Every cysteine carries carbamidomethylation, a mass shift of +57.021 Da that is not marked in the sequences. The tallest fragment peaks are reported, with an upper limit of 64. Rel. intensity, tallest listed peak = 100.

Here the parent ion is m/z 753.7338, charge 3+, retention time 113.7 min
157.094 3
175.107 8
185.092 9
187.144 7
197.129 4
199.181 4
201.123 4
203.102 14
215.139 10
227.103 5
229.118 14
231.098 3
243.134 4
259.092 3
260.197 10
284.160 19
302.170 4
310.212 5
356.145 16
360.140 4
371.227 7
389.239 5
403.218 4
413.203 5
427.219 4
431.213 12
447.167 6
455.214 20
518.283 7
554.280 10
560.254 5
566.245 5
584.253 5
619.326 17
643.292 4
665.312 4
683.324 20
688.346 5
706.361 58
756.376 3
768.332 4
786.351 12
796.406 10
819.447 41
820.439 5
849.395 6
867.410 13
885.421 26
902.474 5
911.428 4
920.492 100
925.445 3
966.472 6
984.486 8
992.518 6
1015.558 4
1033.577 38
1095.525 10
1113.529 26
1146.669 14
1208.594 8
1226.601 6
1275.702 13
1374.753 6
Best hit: TTVEPEEVVELITLSTEELK, very strong, 99%
Modified residues: none
Elemental formula: C99H167N21O38
Calculated mass: 2258.1781 Da
Mass error: +0.7 ppm
Bonds covered: 15 of 19
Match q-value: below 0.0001
Protein: Meiotically up-regulated protein Msb1/Mug8 domain-containing protein (SMACR_08069, A0A8S8ZRE1)
Organism: Sordaria macrospora
Marked peaks: {"a2": 175.11, "b2-18": 185.09, "IT-28 internal": 187.14, "IT-18 internal": 197.13, "TV internal": 201.12, "b2": 203.10, "IT internal": 215.14, "EP internal": 227.10, "VE internal": 229.12, "TE internal": 231.10, "EL internal": 243.13, "EE internal": 259.09, "y2": 260.20, "b3-18": 284.16, "b3": 302.17, "EPE internal": 356.15, "TEE internal": 360.14, "y3-18": 371.23, "y3": 389.24, "a4": 403.22, "b4-18": 413.20, "TVEP internal": 427.22, "b4": 431.21, "VEPE internal": 455.21, "y4": 518.28, "PEEVV internal": 554.28, "y5": 619.33, "PEEVVE internal": 683.32, "y6-18": 688.35, "y6": 706.36, "b7": 786.35, "y7": 819.45, "b8-18": 867.41, "b8": 885.42, "y8-18": 902.47, "y8": 920.49, "b9-18": 966.47, "b9": 984.49, "y9-18": 1015.56, "y9": 1033.58, "b10-18": 1095.53, "b10": 1113.53, "y10": 1146.67, "b11-18": 1208.59, "y11": 1275.70}

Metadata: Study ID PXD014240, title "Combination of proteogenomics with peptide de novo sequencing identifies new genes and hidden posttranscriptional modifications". Sample organism: Sordaria macrospora. Conditions of this sample: strain: R19027 (wild type); genotype: wild type; genome: PRJNA391581; material: mycelium; time: 7 days; medium: BMM liquid medium; method: trypsin digestion, pH 8. Proteins were cut into peptides with trypsin.